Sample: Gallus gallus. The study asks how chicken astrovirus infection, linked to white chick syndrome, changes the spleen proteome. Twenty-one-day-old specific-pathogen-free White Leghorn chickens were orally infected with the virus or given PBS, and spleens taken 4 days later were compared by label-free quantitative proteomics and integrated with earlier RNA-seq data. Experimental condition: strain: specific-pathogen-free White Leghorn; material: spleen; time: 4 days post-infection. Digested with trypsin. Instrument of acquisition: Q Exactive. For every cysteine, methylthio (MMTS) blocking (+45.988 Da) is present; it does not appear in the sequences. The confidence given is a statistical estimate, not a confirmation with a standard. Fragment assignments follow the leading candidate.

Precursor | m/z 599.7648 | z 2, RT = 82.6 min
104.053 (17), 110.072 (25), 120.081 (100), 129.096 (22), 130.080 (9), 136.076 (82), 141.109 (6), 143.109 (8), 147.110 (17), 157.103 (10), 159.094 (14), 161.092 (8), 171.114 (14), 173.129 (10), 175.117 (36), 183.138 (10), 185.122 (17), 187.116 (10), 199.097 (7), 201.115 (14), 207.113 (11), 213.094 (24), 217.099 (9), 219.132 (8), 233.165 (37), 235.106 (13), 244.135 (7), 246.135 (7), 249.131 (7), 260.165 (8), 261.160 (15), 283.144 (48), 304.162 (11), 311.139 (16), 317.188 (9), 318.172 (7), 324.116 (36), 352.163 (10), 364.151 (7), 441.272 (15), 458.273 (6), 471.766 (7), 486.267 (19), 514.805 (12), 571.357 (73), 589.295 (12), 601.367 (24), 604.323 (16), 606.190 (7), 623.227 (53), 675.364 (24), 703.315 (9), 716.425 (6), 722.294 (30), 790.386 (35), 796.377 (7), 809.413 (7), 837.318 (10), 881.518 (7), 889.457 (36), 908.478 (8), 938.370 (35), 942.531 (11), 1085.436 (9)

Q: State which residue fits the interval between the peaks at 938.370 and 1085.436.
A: The residue mass of phenylalanine (F) is 147.068, which matches the gap of 147.066.

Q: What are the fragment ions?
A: y1+ +R (175.117); y2+ +C (324.116); y5+ +PSD (623.227); y6+ +V (722.294); y7+ +D (837.318); y8+ +T (938.370); y9+ +F (1085.436); b2+ +IF (261.160); a2+ (233.165); internal FTD (364.151); immonium F (120.081)

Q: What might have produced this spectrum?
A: IFTDVPSDCR
Assignment confidence: 0.99
Also possible: none
Looks chimeric with: YFVDAGAMAVR [z=2] - b2+ (311.139); y6+ (604.323); y7+ (675.364); y8+ (790.386); y9+ (889.457)